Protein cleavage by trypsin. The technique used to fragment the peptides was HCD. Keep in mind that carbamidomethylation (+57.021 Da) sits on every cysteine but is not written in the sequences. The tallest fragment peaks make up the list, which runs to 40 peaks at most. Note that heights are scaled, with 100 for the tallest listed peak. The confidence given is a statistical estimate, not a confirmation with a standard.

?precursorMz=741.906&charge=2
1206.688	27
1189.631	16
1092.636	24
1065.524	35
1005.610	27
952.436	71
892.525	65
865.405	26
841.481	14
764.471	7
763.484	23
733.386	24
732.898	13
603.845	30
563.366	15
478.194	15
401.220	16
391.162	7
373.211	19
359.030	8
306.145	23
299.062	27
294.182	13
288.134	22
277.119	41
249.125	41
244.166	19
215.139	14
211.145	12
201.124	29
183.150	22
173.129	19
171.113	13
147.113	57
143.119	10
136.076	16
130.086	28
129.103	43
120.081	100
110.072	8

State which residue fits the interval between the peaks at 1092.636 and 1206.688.
Peak-to-peak difference 114.052; matches asparagine (N), residue mass 114.043.

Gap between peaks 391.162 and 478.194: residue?
A difference of 87.032 is observed; it matches serine (S), residue mass 87.032.

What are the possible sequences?
FENSIESLRLFK
Est. probability: 90%
Runners-up: none

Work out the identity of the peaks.
147.113  y1 +K
294.182  y2 +F
563.366  y4 +RL
763.484  y6 +SL
892.525  y7 +E
1005.610  y8 +I
1092.636  y9 +S
1206.688  y10 +N
603.845  y10^2
277.119  b2 +FE
391.162  b3 +N
478.194  b4 +S
1189.631  b10
129.103  y1-H2O
130.086  y1-NH3
249.125  a2
732.898  precursor-H2O^2
733.386  precursor-NH3^2
173.129  int SI-CO
201.124  int SI
120.081  imm(F)

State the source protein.
Serine beta-lactamase-like protein LACTB, mitochondrial (LACTB, P83111), residues 298 to 309.